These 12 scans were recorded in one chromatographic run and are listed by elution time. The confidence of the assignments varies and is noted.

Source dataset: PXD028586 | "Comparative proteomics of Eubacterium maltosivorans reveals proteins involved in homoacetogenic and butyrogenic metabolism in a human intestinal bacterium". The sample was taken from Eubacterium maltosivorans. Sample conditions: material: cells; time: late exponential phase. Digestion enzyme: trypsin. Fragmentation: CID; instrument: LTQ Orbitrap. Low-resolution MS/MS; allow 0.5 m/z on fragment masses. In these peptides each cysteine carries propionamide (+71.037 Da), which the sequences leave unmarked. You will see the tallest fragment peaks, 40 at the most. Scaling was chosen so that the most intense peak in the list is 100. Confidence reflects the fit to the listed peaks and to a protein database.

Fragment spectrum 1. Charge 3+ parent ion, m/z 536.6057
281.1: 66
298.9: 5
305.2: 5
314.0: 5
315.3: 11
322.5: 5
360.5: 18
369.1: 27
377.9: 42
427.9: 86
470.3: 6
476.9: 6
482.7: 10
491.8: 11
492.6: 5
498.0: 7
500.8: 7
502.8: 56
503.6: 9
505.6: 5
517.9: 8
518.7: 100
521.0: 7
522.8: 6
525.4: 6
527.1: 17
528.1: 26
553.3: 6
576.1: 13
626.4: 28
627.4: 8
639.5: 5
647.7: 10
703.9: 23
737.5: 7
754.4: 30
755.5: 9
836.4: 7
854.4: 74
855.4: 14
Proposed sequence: SNKQPAQPETPDPAK
Estimated confidence: 0.99
Molecular formula: C68H110N20O25 | Theoretical neutral mass: 1606.7951 Da
What each peak is:
y3	315.3
y8	854.4
y8^2+	427.9
y9^2+	491.8
y11^2+	576.1
y13^2+	703.9
b6	626.4
b7	754.4
b7^2+	377.9
b12^2+	647.7
y8-18	836.4
y5 or y10^2+	527.1
b6 iso1	627.4
b7 iso1	755.5
y8 iso1	855.4

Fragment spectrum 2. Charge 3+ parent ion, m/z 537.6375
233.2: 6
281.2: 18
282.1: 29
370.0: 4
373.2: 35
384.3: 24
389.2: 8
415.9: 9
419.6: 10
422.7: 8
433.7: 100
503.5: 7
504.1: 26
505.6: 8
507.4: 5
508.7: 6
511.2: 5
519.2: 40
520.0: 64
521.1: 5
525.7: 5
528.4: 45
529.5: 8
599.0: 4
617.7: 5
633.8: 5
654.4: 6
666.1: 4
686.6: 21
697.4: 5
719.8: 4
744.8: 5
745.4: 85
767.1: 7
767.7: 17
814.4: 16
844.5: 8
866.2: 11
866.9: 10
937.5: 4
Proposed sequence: ARAAAVNIVPNSTGAAK
Estimated confidence: 0.90
Molecular formula: C68H119N23O22 | Theoretical neutral mass: 1609.8900 Da
What each peak is:
y8	745.4
y8^2+	373.2
y9	844.5
y9^2+	422.7
b7	654.4
b8	767.7
b8^2+	384.3
b9^2+	433.7
b15^2+	697.4
b3-18	281.2
b3-17	282.1

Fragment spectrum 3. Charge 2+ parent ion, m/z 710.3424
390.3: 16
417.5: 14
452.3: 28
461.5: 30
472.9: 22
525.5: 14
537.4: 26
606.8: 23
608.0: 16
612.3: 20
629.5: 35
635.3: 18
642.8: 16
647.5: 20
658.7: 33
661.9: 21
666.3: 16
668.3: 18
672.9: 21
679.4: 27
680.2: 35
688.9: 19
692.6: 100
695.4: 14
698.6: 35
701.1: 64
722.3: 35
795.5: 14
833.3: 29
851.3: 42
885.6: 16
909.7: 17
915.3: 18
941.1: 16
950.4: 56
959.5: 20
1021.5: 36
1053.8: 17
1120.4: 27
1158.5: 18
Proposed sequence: EGIVAVENAM(ox)GADK
Estimated confidence: 0.99
Molecular formula: C58H98N16O23S | Theoretical neutral mass: 1418.6711 Da
What each peak is:
y4	390.3
y5	537.4
y7	722.3
y8	851.3
y9	950.4
y10	1021.5
y11	1120.4
b7	698.6
b12	1158.5
y8-18	833.3
b5-18	452.3
b8-17	795.5
prec-18^2+	701.1

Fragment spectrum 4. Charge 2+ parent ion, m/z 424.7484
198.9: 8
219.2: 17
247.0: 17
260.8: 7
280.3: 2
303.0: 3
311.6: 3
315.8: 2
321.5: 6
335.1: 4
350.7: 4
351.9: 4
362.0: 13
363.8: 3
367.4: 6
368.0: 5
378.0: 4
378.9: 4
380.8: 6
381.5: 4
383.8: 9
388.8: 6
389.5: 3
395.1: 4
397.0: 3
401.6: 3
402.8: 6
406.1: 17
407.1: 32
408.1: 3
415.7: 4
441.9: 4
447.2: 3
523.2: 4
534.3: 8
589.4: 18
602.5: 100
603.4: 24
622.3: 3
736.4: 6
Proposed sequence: FVDLNIK
Estimated confidence: 0.90
Molecular formula: C40H65N9O11 | Theoretical neutral mass: 847.4804 Da
What each peak is:
y5	602.5
b2	247.0
b3	362.0
b5	589.4
a2	219.2
y5 iso1	603.4

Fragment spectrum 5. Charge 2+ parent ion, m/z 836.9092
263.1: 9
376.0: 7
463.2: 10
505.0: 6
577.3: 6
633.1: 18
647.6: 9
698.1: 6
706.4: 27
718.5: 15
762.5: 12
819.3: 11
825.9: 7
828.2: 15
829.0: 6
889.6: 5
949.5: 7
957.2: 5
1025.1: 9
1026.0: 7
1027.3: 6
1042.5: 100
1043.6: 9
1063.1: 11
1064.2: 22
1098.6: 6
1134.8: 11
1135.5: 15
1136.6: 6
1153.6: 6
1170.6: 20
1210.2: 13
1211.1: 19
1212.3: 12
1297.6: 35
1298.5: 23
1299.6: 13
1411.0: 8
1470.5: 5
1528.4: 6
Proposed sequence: VYIYADDADALTSAGK
Estimated confidence: 0.90
Molecular formula: C74H113N17O27 | Theoretical neutral mass: 1671.7992 Da
What each peak is:
y5	463.2
y7	647.6
y8	762.5
y12	1134.8
y13	1297.6
b2	263.1
b3	376.0
prec-18^2+	828.2
y13 iso1	1298.5

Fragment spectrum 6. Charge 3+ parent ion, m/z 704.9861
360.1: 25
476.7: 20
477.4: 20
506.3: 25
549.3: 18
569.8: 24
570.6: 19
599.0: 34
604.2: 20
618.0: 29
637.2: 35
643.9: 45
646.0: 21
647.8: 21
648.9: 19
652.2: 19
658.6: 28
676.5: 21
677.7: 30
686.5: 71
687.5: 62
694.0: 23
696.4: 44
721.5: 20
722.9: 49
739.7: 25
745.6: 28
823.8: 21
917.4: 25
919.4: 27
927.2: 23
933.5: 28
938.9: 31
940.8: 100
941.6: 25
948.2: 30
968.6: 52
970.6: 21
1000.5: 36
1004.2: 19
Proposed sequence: IMVKPDSVNDDDM(ox)MMLSR
Estimated confidence: 0.40
Next best: IM(ox)VKPDSVNDDDMMMLSR (0.15); anything else (0.45)
What each peak is for the first candidate:
y4	506.3
y5	637.2
y17^2+	1000.5
b11-18^2+	599.0
b16-18^2+	917.4

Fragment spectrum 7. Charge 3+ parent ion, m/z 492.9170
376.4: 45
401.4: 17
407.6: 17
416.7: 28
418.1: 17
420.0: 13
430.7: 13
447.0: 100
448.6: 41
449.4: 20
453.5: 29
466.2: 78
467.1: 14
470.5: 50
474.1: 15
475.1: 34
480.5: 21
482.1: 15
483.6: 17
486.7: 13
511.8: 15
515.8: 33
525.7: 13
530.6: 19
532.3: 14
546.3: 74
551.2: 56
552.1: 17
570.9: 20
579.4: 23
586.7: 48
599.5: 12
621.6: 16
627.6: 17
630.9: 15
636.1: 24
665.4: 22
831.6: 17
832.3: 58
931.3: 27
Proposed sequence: AAM(ox)GADLDAVVAAASK
Estimated confidence: 0.90
Molecular formula: C61H105N17O23S | Theoretical neutral mass: 1475.7290 Da
What each peak is:
y4	376.4
y5	447.0
y6	546.3
y11^2+	530.6
b5	418.1
b9	832.3
b10	931.3
b10^2+	466.2
b11^2+	515.8
b12^2+	551.2
b13^2+	586.7
b9^2+ or y9^2+	416.7

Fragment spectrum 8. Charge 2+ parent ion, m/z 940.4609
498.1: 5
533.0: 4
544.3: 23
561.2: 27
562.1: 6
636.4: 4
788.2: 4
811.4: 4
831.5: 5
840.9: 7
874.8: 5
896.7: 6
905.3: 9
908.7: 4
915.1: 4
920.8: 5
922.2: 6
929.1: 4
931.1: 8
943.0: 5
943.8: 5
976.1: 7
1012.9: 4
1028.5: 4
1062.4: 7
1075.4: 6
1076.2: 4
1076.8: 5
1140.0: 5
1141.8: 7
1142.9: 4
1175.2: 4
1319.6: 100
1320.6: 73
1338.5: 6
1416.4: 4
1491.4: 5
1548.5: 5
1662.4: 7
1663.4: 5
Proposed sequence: SLM(ox)NVPFVTGNEELDAK
Estimated confidence: 0.90
Molecular formula: C81H130N20O29S | Theoretical neutral mass: 1878.9033 Da
What each peak is:
y9	976.1
y10	1075.4
y12	1319.6
b5	561.2
b10	1062.4
b5-17	544.3
b7-17	788.2
b13-18	1416.4
a5	533.0
prec-18^2+	931.1
b5 iso1	562.1
y10 iso1	1076.2
y12 iso1	1320.6

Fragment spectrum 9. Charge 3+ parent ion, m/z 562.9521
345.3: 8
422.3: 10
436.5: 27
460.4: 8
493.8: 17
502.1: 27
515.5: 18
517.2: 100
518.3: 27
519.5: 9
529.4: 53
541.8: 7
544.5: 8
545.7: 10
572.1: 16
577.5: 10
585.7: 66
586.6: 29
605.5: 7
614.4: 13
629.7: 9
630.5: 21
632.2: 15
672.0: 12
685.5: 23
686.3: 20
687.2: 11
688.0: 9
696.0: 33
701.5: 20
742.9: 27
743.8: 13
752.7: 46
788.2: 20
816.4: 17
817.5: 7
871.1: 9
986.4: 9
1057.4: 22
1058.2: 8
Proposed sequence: SDINRVWDALGDPTK
Estimated confidence: 0.99
Molecular formula: C73H115N21O25 | Theoretical neutral mass: 1685.8373 Da
What each peak is:
y3	345.3
y4	460.4
y5	517.2
y6	630.5
y7	701.5
y8	816.4
y9^2+	502.1
y11^2+	629.7
y13^2+	742.9
b6	685.5
b7^2+	436.5
b8	986.4
b8^2+	493.8
b9	1057.4
b9^2+	529.4
b10^2+	585.7
b11^2+	614.4
b12^2+	672.0
b11-18^2+	605.5
y5 iso1	518.3
y8 iso1	817.5
b9 iso1	1058.2

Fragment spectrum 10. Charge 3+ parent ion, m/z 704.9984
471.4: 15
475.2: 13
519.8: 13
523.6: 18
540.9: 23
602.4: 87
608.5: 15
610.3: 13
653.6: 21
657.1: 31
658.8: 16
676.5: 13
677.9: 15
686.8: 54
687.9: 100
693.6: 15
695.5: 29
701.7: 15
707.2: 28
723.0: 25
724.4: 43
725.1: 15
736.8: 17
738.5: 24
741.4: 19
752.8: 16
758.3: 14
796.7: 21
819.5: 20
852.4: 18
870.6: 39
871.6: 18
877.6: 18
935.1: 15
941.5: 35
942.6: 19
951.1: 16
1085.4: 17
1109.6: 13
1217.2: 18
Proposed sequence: MIETYYPEMIPHLSSCK
Estimated confidence: 0.90
Molecular formula: C94H145N21O28S3 | Theoretical neutral mass: 2111.9730 Da
What each peak is:
y11^2+	657.1
y12^2+	738.5
y14^2+	870.6
y15^2+	935.1
b4	475.2
a5	610.3
y10^2+ or y5	608.5

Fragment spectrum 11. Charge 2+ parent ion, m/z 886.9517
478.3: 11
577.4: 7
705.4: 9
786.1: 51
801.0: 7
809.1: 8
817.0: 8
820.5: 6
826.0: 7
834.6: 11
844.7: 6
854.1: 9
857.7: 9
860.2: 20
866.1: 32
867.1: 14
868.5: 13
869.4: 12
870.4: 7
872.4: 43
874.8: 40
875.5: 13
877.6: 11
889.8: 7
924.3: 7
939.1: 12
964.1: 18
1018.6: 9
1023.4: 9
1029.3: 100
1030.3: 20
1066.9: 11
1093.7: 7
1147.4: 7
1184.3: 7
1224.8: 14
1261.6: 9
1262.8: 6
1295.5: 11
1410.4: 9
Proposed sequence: MAPVLNEALEQVDTSR
Estimated confidence: 0.99
Molecular formula: C74H125N21O27S | Theoretical neutral mass: 1771.8774 Da
What each peak is:
y4	478.3
y5	577.4
y6	705.4
y7	834.6
y9	1018.6
y10	1147.4
y11	1261.6
y14^2+	786.1
b12	1295.5

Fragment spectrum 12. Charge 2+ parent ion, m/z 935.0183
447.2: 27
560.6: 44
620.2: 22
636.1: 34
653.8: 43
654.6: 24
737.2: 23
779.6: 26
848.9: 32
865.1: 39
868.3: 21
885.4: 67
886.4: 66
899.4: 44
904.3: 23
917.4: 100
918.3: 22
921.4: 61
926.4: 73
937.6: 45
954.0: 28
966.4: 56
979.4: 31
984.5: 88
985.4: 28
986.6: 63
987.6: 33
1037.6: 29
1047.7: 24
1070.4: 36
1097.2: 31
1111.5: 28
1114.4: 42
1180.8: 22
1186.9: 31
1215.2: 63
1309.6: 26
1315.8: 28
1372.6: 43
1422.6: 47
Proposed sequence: ALSLLGVTQTPEVLDNAK
Estimated confidence: 0.90
Molecular formula: C82H141N21O28 | Theoretical neutral mass: 1868.0255 Da
What each peak is:
y4	447.2
y8	885.4
y9	986.6
y10	1114.4
y17^2+	899.4
b10	984.5
b13	1309.6
b14	1422.6
y8-17	868.3
b8-18	737.2
b10 iso1	985.4
y9 iso1	987.6